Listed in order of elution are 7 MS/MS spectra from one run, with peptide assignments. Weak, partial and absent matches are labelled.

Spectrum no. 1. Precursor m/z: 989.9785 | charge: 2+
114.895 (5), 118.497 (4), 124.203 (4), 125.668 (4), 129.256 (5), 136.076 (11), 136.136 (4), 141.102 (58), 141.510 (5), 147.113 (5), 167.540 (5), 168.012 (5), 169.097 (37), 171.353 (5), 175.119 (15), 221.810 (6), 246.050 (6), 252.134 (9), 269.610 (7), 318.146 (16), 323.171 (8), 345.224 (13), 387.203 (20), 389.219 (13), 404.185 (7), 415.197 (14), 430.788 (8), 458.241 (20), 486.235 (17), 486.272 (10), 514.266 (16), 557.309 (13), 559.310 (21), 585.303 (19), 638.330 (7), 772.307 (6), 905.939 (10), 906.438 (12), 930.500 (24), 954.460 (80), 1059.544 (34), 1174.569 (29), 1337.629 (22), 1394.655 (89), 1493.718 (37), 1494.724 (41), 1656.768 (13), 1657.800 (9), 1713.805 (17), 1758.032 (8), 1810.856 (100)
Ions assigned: 175.119 [y1 +R], 345.224 [y3 +AV], 930.500 [y9], 1059.544 [y10 +E], 1174.569 [y11 +D], 1337.629 [y12 +Y], 1394.655 [y13 +G], 1493.718 [y14 +V], 1713.805 [y16 +GY], 1810.856 [y17 +P], 905.939 [y17++], 954.460 [y18++ +P], 169.097 [b2 +AP], 323.171 [b4 +PG], 486.235 [b5 +Y], 585.303 [b6 +V], 557.309 [y5-H2O], 141.102 [a2], 458.241 [a5], 252.134 [internal-PPG], 318.146 [internal-PGY], 415.197 [internal-PPGY], 514.266 [internal-PPGYV], 136.076 [imm(Y)], 906.438 [y17++ iso1], 1494.724 [y14 iso1]
Match: APPGYVGYDEGGQLTEAVR
Probability correct: 99%
Mods: none; Theoretical neutral mass: 1977.9432 Da; Cleavages seen: 12 of 18; Specificity: one end was not made by the enzyme

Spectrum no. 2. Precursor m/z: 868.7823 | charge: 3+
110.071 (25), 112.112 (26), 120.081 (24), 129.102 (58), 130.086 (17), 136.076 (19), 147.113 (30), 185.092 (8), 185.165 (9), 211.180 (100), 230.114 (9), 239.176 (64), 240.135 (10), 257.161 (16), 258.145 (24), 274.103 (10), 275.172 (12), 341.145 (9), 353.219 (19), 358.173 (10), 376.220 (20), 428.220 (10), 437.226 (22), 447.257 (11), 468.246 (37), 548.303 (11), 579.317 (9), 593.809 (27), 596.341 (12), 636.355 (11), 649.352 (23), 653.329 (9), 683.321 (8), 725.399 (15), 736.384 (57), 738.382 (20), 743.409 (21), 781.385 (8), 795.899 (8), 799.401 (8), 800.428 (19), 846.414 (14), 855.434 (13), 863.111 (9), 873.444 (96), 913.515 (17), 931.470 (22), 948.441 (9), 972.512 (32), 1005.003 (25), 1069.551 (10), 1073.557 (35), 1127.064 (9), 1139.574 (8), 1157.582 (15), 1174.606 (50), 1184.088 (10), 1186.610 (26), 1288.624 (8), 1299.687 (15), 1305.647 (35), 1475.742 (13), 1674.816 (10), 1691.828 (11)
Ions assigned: 147.113 [y1 +K], 275.172 [y2 +Q], 376.220 [y3 +T], 447.257 [y4 +A], 548.303 [y5 +T], 649.352 [y6 +T], 736.384 [y7 +S], 873.444 [y8 +H], 437.226 [y8++], 972.512 [y9 +V], 1073.557 [y10 +T], 1174.606 [y11 +T], 1305.647 [y12 +M], 653.329 [y12++], 1475.742 [y14 +GL], 738.382 [y14++], 795.899 [y15++ +D], 1691.828 [y16 +T], 846.414 [y16++], 931.470 [y18++ +GI], 1005.003 [y19++ +F], 239.176 [b2 +[Delta:H(2)C(2)]-VL], 353.219 [b3 +N], 468.246 [b4 +D], 596.341 [b5 +K], 743.409 [b6 +F], 800.428 [b7 +G], 913.515 [b8 +I], 1186.610 [b11 +TDG], 593.809 [b11++], 1299.687 [b12 +L], 129.102 [y1-H2O], 130.086 [y1-NH3], 257.161 [y2-H2O], 258.145 [y2-NH3], 855.434 [y8-H2O], 428.220 [y8-H2O++], 1157.582 [y11-NH3], 1288.624 [y12-NH3], 1674.816 [y16-NH3], 579.317 [b5-NH3], 725.399 [b6-H2O], 211.180 [a2], 863.111 [prec-NH3+++], 230.114 [internal-TQ], 274.103 [internal-TDG], 358.173 [internal-NDK], 110.071 [imm(H)], 120.081 [imm(F)]
Match: [Delta:H(2)C(2)]-VLNDKFGITDGLMTTVHSTTATQK
Probability correct: 90%
Mods: an acetaldehyde adduct on the N-terminus; Theoretical neutral mass: 2603.3265 Da; Cleavages seen: 22 of 23

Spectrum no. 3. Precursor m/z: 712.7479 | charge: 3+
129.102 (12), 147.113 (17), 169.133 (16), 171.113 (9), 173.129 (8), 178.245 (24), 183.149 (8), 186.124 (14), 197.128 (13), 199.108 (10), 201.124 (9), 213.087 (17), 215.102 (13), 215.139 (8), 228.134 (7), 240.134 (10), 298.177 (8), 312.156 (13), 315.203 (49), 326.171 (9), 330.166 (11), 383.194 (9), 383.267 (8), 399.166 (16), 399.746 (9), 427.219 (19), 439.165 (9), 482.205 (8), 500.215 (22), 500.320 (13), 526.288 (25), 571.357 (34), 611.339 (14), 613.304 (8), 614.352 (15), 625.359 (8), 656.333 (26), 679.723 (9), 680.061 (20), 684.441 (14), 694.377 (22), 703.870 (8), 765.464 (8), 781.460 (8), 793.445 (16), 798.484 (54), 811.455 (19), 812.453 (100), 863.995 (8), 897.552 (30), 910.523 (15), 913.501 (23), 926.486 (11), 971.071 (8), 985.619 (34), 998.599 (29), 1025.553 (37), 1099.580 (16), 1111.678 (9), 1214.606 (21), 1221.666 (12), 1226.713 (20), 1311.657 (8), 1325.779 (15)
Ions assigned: 147.113 [y1 +K], 315.203 [y3 +PA], 500.320 [y4 +K[Carbamidomethyl]], 571.357 [y5 +A], 684.441 [y6 +L], 798.484 [y7 +N], 399.746 [y7++], 897.552 [y8 +V], 998.599 [y9 +T], 1111.678 [y10 +L], 1226.713 [y11 +D], 1325.779 [y12 +V], 679.723 [y19+++], 197.128 [b2 +VP], 298.177 [b3 +T], 526.288 [b5 +LD], 625.359 [b6 +V], 811.455 [b8 +SV], 910.523 [b9 +V], 1025.553 [b10 +D], 129.102 [y1-H2O], 201.124 [y2-NH3], 781.460 [y7-NH3], 694.377 [b7-H2O], 793.445 [b8-H2O], 1221.666 [b12-H2O], 169.133 [a2], 171.113 [internal-PT-CO], 199.108 [internal-PT], 215.102 [internal-DV], 215.139 [internal-TL], 228.134 [internal-NL], 312.156 [internal-TLD-H2O], 330.166 [internal-TLD], 427.219 [internal-PTLD], 680.061 [y19+++ iso1]
Match: VPTLDVSVVDLTVNLAK[Carbamidomethyl]PAK
Probability correct: 90%
Mods: carbamidomethylation on K17; Theoretical neutral mass: 2135.2202 Da; Cleavages seen: 16 of 19

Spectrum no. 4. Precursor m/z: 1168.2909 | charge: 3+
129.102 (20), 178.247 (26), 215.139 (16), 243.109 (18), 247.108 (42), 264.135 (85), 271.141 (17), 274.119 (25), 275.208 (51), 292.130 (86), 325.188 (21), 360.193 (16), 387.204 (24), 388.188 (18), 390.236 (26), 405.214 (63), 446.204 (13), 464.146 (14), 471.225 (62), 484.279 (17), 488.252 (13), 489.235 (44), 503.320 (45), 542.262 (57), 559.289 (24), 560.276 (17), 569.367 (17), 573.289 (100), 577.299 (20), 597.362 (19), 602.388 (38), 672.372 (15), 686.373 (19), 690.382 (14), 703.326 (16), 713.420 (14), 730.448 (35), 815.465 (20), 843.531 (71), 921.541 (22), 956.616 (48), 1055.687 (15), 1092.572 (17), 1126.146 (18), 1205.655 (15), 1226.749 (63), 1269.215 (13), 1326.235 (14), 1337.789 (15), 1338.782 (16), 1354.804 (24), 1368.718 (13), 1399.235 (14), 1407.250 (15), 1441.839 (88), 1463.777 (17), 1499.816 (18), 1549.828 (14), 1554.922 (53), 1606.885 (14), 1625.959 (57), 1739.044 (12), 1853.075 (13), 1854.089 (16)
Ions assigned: 275.208 [y2 +KK], 390.236 [y3 +D], 503.320 [y4 +L], 602.388 [y5 +V], 730.448 [y6 +Q], 843.531 [y7 +L], 956.616 [y8 +I], 1055.687 [y9 +V], 1226.749 [y11 +GN], 1354.804 [y12 +Q], 1441.839 [y13 +S], 1554.922 [y14 +L], 1625.959 [y15 +A], 1739.044 [y16 +L], 1853.075 [y17 +N], 1126.146 [y21++], 292.130 [b2 +QY], 405.214 [b3 +I], 577.299 [b5 +TA], 690.382 [b6 +I], 129.102 [y1-H2O], 713.420 [y6-NH3], 1337.789 [y12-NH3], 274.119 [b2-H2O], 387.204 [b3-H2O], 388.188 [b3-NH3], 488.252 [b4-H2O], 489.235 [b4-NH3], 559.289 [b5-H2O], 560.276 [b5-NH3], 672.372 [b6-H2O], 264.135 [a2], 215.139 [internal-IT], 243.109 [internal-QN], 271.141 [internal-NGV], 1338.782 [y12-NH3 iso1], 1854.089 [y17 iso1]
Match: QYITAIM[Oxidation]N[Deamidated]GELNGVQNLALSQGNVILQVLDKK via the M+1 peak
Probability correct: 80%
Close rivals: QYITAIM[Oxidation]NGELN[Deamidated]GVQNLALSQGNVILQVLDKK via the M+1 peak, 5%

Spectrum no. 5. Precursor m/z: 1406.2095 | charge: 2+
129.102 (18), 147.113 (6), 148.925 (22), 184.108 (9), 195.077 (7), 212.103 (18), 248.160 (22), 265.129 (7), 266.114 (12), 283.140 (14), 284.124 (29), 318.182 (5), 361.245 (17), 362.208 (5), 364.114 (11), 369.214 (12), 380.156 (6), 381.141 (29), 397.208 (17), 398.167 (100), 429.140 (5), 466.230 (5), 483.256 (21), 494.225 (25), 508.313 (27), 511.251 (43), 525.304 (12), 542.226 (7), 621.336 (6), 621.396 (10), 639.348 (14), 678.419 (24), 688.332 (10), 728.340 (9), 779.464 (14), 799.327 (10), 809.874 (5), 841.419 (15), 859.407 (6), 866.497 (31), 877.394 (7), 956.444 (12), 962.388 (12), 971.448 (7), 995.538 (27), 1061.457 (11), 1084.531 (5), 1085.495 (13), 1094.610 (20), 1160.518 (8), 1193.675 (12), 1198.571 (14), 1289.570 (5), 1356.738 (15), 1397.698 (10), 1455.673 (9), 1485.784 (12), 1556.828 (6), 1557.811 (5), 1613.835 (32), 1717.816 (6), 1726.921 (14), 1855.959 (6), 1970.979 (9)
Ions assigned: 147.113 [y1 +K], 248.160 [y2 +T], 361.245 [y3 +L], 508.313 [y4 +F], 621.396 [y5 +L], 678.419 [y6 +G], 779.464 [y7 +T], 866.497 [y8 +S], 995.538 [y9 +E], 1094.610 [y10 +V], 1193.675 [y11 +V], 1356.738 [y12 +Y], 1485.784 [y13 +E], 1556.828 [y14 +A], 1613.835 [y15 +G], 1726.921 [y16 +I], 1855.959 [y17 +E], 1970.979 [y18 +D], 212.103 [b2 +NP], 283.140 [b3 +A], 398.167 [b4 +D], 511.251 [b5 +L], 639.348 [b6 +K], 841.419 [b7 +W[Oxidation]], 956.444 [b8 +D], 1085.495 [b9 +E], 1198.571 [b10 +I], 1455.673 [b13 +GAE], 728.340 [b13++], 809.874 [b14++ +Y], 1717.816 [b15 +V], 859.407 [b15++], 129.102 [y1-H2O], 195.077 [b2-NH3], 265.129 [b3-H2O], 266.114 [b3-NH3], 380.156 [b4-H2O], 381.141 [b4-NH3], 494.225 [b5-NH3], 621.336 [b6-H2O], 184.108 [a2], 483.256 [a5], 1397.698 [prec-NH3++], 284.124 [internal-PAD], 318.182 [internal-GLF], 362.208 [internal-YVV], 397.208 [internal-PADL], 525.304 [internal-PADLK]
Match: NPADLKW[Oxidation]DEIGAEYVVESTGLFLTK
Probability correct: 90%
Mods: oxidation on W7; Theoretical neutral mass: 2810.4014 Da; Cleavages seen: 23 of 24

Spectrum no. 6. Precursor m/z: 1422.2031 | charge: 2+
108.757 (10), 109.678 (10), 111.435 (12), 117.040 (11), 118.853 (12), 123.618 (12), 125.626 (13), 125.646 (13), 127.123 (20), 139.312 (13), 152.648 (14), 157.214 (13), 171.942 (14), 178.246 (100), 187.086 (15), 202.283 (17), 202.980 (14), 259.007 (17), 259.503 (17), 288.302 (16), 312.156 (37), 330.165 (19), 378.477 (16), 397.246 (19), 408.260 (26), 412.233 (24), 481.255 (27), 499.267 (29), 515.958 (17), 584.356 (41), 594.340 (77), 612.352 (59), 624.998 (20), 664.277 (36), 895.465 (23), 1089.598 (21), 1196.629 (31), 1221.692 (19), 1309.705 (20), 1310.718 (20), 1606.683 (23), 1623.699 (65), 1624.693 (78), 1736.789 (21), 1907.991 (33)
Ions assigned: no assignments
Match: no peptide assigned

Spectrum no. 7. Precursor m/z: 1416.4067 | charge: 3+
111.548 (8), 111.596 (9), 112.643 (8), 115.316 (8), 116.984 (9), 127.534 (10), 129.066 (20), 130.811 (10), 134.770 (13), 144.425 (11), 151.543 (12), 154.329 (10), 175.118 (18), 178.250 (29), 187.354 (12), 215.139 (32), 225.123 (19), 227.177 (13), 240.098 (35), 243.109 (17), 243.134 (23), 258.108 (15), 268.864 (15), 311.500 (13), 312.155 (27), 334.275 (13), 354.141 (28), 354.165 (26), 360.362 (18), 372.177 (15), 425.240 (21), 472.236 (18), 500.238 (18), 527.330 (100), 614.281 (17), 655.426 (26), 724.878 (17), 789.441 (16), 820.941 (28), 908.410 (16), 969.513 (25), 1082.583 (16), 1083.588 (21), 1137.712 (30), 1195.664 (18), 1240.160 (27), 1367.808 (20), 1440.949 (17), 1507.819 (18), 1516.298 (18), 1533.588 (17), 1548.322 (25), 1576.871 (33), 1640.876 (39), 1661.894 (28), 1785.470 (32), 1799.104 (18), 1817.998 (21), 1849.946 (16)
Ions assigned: 175.118 [y1 +R], 527.330 [y5], 655.426 [y6 +K], 1137.712 [y11], 1640.876 [y16], 820.941 [y16++], 1548.322 [y30++], 243.134 [b2 +EI], 372.177 [b3 +E], 500.238 [b4 +Q], 614.281 [b5 +N], 225.123 [b2-H2O], 354.165 [b3-H2O], 908.410 [b8-NH3], 215.139 [a2], 258.108 [internal-DAA], 312.155 [internal-PDV], 425.240 [internal-PDVI]
Match: EIEQNPDVIIFIDEIHTLIGAGSTPGSM[Oxidation]DAANILKPALAR via the M+1 peak
Probability correct: 70%
Close rivals: EIEQNPDVIIFIDEIHTLIGAGSTP[Oxidation]GSMDAANILKPALAR via the M+1 peak, 20%
The peaks do not settle the modification site.

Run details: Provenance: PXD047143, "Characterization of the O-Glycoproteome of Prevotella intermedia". Derived from Prevotella intermedia ATCC 25611 = DSM 20706. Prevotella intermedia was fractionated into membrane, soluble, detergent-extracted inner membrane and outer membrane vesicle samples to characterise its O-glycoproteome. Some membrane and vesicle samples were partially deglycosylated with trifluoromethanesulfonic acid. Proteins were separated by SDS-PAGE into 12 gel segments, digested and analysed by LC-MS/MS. Recorded for this sample: strain: ATCC 25611. Peptides were produced with trypsin as the protease. The mass spectrometer used for acquisition was Orbitrap Fusion Lumos.